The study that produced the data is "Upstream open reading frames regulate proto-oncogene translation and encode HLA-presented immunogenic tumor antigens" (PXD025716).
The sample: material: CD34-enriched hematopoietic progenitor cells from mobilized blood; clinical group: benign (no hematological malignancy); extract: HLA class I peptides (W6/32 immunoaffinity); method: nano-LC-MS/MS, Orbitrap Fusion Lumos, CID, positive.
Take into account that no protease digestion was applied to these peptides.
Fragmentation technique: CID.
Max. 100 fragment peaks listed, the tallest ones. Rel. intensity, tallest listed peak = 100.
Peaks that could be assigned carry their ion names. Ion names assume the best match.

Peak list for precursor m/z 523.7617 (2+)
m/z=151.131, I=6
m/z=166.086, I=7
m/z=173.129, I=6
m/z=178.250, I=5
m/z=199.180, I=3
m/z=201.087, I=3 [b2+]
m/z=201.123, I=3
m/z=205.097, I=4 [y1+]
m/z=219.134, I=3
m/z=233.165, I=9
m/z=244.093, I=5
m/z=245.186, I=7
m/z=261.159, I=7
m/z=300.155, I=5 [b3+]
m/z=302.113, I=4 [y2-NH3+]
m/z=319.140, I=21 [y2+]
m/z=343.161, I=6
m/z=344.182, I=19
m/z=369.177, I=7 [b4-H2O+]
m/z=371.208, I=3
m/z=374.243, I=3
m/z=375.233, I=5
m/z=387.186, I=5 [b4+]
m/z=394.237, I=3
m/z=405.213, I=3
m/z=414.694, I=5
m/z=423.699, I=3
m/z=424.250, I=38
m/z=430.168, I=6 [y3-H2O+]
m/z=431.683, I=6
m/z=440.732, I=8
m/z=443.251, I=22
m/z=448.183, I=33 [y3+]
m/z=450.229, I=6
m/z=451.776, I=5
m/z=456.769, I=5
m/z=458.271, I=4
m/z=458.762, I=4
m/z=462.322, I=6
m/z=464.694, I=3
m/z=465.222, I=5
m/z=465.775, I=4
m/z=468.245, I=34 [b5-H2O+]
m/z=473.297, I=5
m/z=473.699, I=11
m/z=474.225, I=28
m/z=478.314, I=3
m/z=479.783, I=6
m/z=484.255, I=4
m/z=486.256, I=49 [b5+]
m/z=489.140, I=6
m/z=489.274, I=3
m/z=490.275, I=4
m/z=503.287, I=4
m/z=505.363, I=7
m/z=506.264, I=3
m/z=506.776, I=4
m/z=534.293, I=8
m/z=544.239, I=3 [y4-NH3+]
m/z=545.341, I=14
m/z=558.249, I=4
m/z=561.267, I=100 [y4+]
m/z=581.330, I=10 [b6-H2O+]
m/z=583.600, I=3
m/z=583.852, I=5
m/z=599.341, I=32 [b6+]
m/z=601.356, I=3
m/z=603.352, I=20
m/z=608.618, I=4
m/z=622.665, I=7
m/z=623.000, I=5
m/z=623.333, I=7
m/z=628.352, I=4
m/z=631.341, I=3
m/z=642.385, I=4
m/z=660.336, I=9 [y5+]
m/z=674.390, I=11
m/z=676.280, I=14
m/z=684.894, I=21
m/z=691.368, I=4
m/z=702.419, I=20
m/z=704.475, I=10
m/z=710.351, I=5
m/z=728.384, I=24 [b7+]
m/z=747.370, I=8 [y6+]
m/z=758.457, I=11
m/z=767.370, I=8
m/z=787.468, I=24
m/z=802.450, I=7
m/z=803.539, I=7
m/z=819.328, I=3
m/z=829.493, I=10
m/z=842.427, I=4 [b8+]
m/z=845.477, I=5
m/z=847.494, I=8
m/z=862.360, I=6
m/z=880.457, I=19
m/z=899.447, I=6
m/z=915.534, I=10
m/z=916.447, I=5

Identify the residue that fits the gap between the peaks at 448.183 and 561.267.
Delta = 113.084; match: leucine or isoleucine (L/I) (residue mass 113.084).

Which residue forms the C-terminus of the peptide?
That is tryptophan (W).

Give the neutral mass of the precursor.
Using (m/z − 1.00728) × 2, the mass is 1045.509 Da.

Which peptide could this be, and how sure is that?
1. AEVSVLENW - 99%
Further peaks fit a co-eluting peptide: NEVFLAKLI (2+), giving 244.093 is b2+ | 245.186 is y2+ | 343.161 is b3+ | 704.475 is y6+ | 802.450 is b7+ | 803.539 is y7+ | 915.534 is b8+